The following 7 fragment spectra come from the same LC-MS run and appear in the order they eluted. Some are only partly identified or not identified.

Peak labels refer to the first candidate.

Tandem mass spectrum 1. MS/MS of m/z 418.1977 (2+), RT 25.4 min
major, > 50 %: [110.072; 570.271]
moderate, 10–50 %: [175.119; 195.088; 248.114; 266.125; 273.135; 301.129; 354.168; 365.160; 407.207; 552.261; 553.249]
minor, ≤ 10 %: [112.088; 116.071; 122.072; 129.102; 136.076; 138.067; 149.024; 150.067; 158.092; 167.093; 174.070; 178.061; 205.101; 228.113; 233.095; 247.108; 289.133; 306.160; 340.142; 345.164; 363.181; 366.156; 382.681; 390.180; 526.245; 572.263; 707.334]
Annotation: 570.271 y4 | 110.072 imm(H) | 407.207 y3 | 175.119 y1 | 354.168 y5 2+ | 248.114 b3-H2O | 195.088 int GH | 266.125 b3 | 273.135 int HY-CO | 301.129 int HY | 552.261 y4-H2O | 553.249 y4-NH3 | 289.133 y2-NH3 | 158.092 y1-NH3 | 167.093 int GH-CO | 306.160 y2 | 382.681 y6 2+ | 345.164 y5-H2O 2+ | 707.334 y5 | 390.180 y3-NH3 | 205.101 int TM-CO | 136.076 imm(Y) | 112.088 imm(R-NH3) | 233.095 int TM
ID: AGHYTMR (prob. 99%)
Share of listed intensity explained: 86%

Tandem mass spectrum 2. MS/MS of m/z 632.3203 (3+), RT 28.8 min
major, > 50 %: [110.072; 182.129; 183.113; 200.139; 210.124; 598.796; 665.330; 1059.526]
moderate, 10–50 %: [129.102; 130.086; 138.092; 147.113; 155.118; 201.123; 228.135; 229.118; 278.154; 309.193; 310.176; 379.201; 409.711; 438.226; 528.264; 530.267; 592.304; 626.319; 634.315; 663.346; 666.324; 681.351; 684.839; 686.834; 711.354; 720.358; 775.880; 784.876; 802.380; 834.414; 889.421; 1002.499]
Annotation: 183.113 int LS-H2O | 1059.526 y10 | 200.139 a2 | 210.124 b2-H2O | 110.072 imm(H) | 598.796 y11 2+ | 665.330 y6 | 720.358 y14 2+ | 229.118 int VE | 834.414 y16 2+ | 129.102 y1-H2O | 889.421 y8 | 626.319 precursor-H2O 3+ | 147.113 y1 | 784.876 y15 2+ | 379.201 y3 | 310.176 b3-NH3 | 681.351 b7-H2O | 278.154 y2 | 130.086 y1-NH3 | 1002.499 y9 | 201.123 int LS | 409.711 b8-H2O 2+ | 530.267 y10 2+ | 711.354 y14-H2O 2+ | 228.135 b2 | 802.380 y7 | 634.315 y12 2+ | 775.880 y15-H2O 2+ | 309.193 b3-H2O | 684.839 y13 2+
ID: QVVEATAHGLSHSQATMK (prob. 99%)
Share of listed intensity explained: 81%

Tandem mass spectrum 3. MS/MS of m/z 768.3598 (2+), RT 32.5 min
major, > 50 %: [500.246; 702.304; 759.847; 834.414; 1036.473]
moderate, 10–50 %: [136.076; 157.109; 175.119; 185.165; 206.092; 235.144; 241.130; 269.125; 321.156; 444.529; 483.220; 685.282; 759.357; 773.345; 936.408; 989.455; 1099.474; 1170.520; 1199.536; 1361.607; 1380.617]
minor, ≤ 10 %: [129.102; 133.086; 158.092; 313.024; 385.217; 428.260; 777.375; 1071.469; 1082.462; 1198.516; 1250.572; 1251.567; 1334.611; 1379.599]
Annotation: 500.246 b4 | 834.414 y6 | 702.304 b6 | 1036.473 y8 | 759.847 precursor-NH3 2+ | 136.076 imm(Y) | 175.119 y1 | 936.408 b8 | 483.220 b4-NH3 | 1099.474 b9 | 321.156 y2-NH3 | 773.345 b7 | 759.357 precursor-H2O 2+ | 685.282 b6-NH3 | 269.125 b2-NH3 | 157.109 y1-H2O | 1361.607 b11 | 1379.599 y11 | 158.092 y1-NH3 | 1251.567 y10 isotope | 1071.469 a9 | 385.217 b3 | 1250.572 y10
ID: REVDSDAYYVYR (prob. 99%)
Share of listed intensity explained: 80%

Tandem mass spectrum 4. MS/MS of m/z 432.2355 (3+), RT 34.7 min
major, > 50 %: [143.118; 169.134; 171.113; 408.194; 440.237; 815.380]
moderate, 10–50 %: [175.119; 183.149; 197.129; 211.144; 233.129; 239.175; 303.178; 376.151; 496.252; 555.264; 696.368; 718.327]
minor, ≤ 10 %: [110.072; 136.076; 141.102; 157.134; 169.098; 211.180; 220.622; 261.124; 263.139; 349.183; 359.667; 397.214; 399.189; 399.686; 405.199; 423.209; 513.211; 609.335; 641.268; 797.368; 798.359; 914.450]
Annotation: 169.134 int PV-CO | 815.380 y6 | 408.194 y6 2+ | 440.237 y3 | 171.113 b2 | 143.118 a2 | 555.264 y4 | 718.327 y5 | 233.129 int PY-CO | 197.129 int PV | 175.119 y1 | 211.144 int LP | 376.151 int PYD | 183.149 int LP-CO | 303.178 y2 | 359.667 y5 2+ | 399.189 y6-H2O 2+ | 261.124 int PY | 798.359 y6-NH3 | 136.076 imm(Y) | 641.268 int PYDHQ | 797.368 y6-H2O | 914.450 y7 | 423.209 y3-NH3 | 220.622 y3 2+ | 513.211 int PYDH | 110.072 imm(H)
ID: VALPVPYDHQR (prob. 99%)
Share of listed intensity explained: 88%

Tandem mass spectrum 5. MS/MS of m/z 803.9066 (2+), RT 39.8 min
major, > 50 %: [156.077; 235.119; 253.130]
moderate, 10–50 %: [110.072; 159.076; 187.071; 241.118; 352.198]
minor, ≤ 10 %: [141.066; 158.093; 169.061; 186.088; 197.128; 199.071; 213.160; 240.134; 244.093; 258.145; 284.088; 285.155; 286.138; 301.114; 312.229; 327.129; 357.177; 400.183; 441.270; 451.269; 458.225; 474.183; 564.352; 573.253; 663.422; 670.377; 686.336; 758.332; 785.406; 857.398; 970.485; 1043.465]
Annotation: 253.130 y2 | 235.119 y2-H2O | 156.077 y1 | 110.072 imm(H) | 352.198 y3 | 187.071 b2 | 159.076 a2 | 564.352 y5 | 186.088 int GQ | 285.155 int VGQ | 400.183 int VGQD | 301.114 int GQD | 451.269 y4 | 244.093 int QD | 258.145 a3 | 1043.465 b10 | 474.183 int DTQE | 286.138 b3 | 197.128 int VP | 169.061 b2-H2O | 312.229 int VIV | 357.177 int QEV | 663.422 y6 | 441.270 int EVIV | 458.225 int TQEV | 158.093 int GQ-CO | 213.160 int VI
ID: N(+0.98)AVGQDTQEVIVVPH (prob. 40%); else NAVGQ(+0.98)DTQEVIVVPH (prob. 30%); else NAVGQDTQ(+0.98)EVIVVPH (prob. 25%)
Same sequence; the site is what is uncertain.

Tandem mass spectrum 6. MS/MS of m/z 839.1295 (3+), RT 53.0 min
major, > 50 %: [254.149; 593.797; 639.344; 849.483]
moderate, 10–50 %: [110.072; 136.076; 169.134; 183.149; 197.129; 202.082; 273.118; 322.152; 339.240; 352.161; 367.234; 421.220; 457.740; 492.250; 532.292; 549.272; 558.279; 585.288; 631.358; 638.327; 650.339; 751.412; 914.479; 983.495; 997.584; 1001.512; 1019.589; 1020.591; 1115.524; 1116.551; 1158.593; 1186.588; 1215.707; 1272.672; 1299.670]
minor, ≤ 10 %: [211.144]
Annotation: 593.797 b11 2+ | 639.344 y6 | 849.483 y8 | 254.149 int PVG | 169.134 int PV-CO | 751.412 b7 | 136.076 imm(Y) | 1299.670 b12 | 1215.707 y12 | 631.358 int PLPSHV | 1186.588 b11 | 421.220 b4-NH3 | 638.327 b6 | 457.740 b8 2+ | 197.129 int PV | 367.234 int LPVG | 650.339 b12 2+ | 914.479 b8 | 549.272 b10-H2O 2+ | 1020.591 y10 isotope | 110.072 imm(H) | 1019.589 y10 | 183.149 int LP-CO | 322.152 int PSH | 558.279 b10 2+ | 585.288 b11-NH3 2+ | 983.495 b9-H2O | 202.082 int SN | 532.292 int PLPSH | 273.118 int SNA | 1001.512 b9 | 1158.593 a11 | 211.144 int LP
ID: RPPSAELYSNALPVGLPLPSHVSL via the M+1 peak (prob. 90%)
Share of listed intensity explained: 89%

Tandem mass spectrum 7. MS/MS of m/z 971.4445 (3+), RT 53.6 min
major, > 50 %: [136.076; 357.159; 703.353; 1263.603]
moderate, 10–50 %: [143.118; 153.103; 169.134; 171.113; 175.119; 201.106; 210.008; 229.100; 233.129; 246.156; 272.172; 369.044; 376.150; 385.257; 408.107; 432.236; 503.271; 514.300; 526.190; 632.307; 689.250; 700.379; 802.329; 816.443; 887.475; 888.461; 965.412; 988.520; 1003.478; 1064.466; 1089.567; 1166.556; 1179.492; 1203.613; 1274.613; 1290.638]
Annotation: 1263.603 y10 | 357.159 int PMQ | 136.076 imm(Y) | 272.172 y2 | 1003.478 y8 | 888.461 y7 | 632.307 y10 2+ | 385.257 y3 | 175.119 y1 | 1064.466 b9 | 689.250 b6 | 802.329 b7 | 965.412 b8 | 700.379 y5 | 1179.492 b10 | 526.190 b5 | 201.106 int PM-CO | 229.100 int PM | 514.300 y4 | 376.150 int PYD | 1166.556 y9
ID: SDGHEYIYVDPMQLPYDSTWELPR via the M+1 peak (prob. 80%); else SDGHEYIYVDPMQ(+0.98)LPYDSTWELPR (prob. 10%)
A deamidated peptide is hard to tell from a heavier isotope of the unmodified one.

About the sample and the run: Species sampled: Homo sapiens. Peptides were fragmented with HCD.